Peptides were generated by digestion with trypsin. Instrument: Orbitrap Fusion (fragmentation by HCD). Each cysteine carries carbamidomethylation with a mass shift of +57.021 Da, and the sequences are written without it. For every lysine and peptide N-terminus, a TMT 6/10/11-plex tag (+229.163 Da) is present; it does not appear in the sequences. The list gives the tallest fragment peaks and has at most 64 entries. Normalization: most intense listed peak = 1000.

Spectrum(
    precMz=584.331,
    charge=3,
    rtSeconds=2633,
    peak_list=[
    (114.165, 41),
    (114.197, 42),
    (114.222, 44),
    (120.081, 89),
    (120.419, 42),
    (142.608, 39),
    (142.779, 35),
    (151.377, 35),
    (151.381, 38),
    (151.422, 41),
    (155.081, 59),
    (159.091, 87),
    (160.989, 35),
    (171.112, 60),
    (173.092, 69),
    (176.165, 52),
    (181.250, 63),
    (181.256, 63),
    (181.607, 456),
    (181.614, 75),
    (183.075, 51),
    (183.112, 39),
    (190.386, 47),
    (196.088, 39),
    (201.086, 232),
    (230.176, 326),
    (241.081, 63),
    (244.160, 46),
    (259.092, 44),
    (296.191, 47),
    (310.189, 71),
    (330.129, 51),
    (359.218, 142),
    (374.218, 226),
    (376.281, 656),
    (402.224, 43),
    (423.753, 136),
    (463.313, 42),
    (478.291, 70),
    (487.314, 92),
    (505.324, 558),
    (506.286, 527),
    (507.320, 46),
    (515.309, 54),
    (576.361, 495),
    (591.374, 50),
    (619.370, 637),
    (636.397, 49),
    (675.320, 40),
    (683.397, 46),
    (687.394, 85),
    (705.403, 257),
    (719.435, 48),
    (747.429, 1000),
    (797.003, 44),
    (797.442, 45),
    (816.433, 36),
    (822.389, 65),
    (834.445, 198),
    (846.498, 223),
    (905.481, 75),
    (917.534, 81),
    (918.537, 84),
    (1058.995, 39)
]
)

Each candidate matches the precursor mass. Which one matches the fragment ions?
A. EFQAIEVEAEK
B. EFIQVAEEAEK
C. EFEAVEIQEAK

B, i.e. EFIQVAEEAEK.

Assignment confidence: 99%
Ions assigned: 376.281: y1 | 505.324: y2 | 576.361: y3 | 705.403: y4 | 834.445: y5 | 905.481: y6 | 359.218: b1 | 506.286: b2 | 619.370: b3 | 747.429: b4 | 846.498: b5 | 917.534: b6 | 487.314: y2-H2O | 244.160: y2-H2O++ | 687.394: y4-H2O | 816.433: y5-H2O | 478.291: a2 | 591.374: a3 | 719.435: a4 | 171.112: int(VA) | 173.092: int(AE-CO) | 201.086: int(AE) | 241.081: int(EE-H2O) | 259.092: int(EE) | 330.129: int(AEE) | 120.081: immonium F | 918.537: b6 13C